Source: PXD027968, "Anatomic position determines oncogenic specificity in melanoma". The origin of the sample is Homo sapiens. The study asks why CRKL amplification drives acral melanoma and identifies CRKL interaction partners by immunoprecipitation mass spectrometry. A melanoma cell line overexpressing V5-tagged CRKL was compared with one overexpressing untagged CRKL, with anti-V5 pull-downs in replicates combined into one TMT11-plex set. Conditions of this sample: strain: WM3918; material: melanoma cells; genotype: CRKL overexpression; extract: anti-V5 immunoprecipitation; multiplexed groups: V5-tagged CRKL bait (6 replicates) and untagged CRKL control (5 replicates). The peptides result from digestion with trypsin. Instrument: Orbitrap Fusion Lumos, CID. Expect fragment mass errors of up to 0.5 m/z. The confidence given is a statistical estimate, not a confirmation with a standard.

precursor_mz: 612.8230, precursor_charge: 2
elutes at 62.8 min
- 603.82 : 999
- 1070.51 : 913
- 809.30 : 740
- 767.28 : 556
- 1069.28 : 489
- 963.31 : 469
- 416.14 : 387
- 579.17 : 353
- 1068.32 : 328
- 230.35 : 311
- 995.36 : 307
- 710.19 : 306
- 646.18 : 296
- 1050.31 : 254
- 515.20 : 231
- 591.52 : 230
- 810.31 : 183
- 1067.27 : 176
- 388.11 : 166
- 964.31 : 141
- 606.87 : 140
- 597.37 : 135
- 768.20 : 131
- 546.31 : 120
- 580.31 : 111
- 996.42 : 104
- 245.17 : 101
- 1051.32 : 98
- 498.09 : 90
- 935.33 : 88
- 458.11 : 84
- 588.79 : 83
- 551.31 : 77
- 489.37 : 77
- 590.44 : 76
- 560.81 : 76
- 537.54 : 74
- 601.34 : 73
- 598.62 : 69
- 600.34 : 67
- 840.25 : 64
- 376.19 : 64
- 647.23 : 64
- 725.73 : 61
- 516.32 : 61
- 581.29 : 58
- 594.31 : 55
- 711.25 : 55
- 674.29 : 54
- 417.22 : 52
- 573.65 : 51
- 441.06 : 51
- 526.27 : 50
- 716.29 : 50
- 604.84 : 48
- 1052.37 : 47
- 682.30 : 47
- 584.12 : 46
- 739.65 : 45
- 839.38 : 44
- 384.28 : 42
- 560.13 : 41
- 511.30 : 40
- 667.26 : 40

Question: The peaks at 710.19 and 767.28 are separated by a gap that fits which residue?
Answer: The peaks are 57.09 apart, matching glycine (G) with residue mass 57.02.

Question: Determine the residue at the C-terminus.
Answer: Arginine (R).

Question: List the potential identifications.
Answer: [TMT6plex]-WYMGPVSR
Certainty: secure
Close rivals: none close

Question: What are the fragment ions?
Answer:
388.11: a1
416.14: b1
417.22: b1 13C
441.06: y4-NH3
458.11: y4
498.09: y5-NH3
515.20: y5
516.32: y5 13C
551.31: a2
579.17: b2
580.31: b2 13C
603.82: parent-H2O^2+
646.18: y6
647.23: y6 13C
682.30: a3
710.19: b3
711.25: b3 13C
767.28: b4
768.20: b4 13C
809.30: y7
810.31: y7 13C
935.33: a6
963.31: b6
964.31: b6 13C
1050.31: b7
1051.32: b7 13C

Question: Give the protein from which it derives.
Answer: Crk-like protein (CRKL, P46109), residues 14 to 21.